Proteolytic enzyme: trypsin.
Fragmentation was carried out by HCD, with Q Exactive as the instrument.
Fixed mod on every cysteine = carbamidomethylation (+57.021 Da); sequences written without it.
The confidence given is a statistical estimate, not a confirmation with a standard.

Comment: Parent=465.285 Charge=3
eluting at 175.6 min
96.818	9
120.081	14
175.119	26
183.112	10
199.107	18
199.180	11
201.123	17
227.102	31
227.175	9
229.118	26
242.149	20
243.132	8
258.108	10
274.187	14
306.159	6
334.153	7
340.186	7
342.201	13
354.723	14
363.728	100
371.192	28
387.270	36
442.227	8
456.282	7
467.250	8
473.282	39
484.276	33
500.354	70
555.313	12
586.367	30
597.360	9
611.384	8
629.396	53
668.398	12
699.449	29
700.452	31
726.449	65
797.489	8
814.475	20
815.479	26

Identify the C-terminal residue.
It is arginine (R).

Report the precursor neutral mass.
1392.833 Da; that is (m/z − 1.00728) times 3.

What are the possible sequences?
LQEILAPEIIVR - 0.99

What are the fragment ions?
175.119 y1; 274.187 y2; 387.270 y3; 500.354 y4; 629.396 y5; 726.449 y6; 363.728 y6++; 797.489 y7; 242.149 b2; 371.192 b3; 484.276 b4; 597.360 b5; 668.398 b6; 611.384 y5-H2O; 354.723 y6-H2O++; 467.250 b4-NH3; 456.282 a4; 199.107 int. PE-CO; 199.180 int. IL-CO; 227.102 int. PE; 227.175 int. IL; 243.132 int. EI; 258.108 int. QE; 340.186 int. PEI

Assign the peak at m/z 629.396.
m/z: 629.396 | Ion: y5 | Description: the last 5 residues (EIIVR), charge 1+

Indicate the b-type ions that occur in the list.
b2, b3, b4, b5 and b6.